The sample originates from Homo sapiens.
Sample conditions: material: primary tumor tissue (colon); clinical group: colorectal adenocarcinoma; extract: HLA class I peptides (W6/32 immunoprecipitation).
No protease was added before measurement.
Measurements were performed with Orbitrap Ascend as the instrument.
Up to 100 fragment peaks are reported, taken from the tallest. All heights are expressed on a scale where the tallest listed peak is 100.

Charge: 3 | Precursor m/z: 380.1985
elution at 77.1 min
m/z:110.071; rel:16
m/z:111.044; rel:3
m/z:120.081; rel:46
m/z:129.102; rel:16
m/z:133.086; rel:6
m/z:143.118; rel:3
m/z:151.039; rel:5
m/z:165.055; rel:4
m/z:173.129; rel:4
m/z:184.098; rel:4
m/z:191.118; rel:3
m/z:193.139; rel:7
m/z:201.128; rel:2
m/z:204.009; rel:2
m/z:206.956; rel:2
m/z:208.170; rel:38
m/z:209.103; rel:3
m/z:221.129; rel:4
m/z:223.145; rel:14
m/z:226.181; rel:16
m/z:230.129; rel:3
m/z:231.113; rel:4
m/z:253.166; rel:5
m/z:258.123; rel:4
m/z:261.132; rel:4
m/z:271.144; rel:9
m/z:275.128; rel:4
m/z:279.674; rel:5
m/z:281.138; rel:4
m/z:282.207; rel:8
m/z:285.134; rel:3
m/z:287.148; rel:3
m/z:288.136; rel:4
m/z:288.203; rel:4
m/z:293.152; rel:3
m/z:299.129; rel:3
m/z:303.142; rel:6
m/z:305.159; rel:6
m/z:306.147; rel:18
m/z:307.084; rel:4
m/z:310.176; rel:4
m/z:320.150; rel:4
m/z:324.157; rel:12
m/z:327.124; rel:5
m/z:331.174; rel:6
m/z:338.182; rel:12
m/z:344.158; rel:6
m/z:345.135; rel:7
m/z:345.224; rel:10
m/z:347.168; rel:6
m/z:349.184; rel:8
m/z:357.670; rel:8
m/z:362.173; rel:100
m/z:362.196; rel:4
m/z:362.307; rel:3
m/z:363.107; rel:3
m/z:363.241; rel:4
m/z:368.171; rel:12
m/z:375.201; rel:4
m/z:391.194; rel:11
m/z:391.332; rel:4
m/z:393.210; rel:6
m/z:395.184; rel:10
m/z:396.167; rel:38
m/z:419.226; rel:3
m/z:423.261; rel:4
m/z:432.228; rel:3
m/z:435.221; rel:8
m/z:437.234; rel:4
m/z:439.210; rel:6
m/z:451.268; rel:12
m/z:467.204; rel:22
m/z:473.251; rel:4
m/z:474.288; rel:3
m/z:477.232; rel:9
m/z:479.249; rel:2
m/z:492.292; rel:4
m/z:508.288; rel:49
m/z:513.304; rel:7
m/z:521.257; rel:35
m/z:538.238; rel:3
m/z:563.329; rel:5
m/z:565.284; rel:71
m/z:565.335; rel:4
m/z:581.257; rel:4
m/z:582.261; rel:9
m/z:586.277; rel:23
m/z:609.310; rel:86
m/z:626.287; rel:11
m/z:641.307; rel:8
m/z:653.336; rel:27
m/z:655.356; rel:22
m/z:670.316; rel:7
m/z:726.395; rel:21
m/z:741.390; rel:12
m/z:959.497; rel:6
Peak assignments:
* 338.182 = y(2)
* 451.268 = y(3)
* 508.288 = y(4)
* 655.356 = y(5)
* 726.395 = y(6)
* 432.228 = y(7) 2+
* 479.249 = b(8) 2+
* 258.123 = b(2)-H2O
* 395.184 = b(3)-H2O
* 396.167 = b(3)-NH3
* 467.204 = b(4)-NH3
* 670.316 = b(6)-H2O
* 110.071 = imm H
* 120.081 = imm F
Peptide candidates: {"QFHAFGLRY": 0.99}
Calculated mass: 1137.5720 Da; Species: Homo sapiens; Observed mass: 1137.574 Da; Order taken from the database: Q1-F2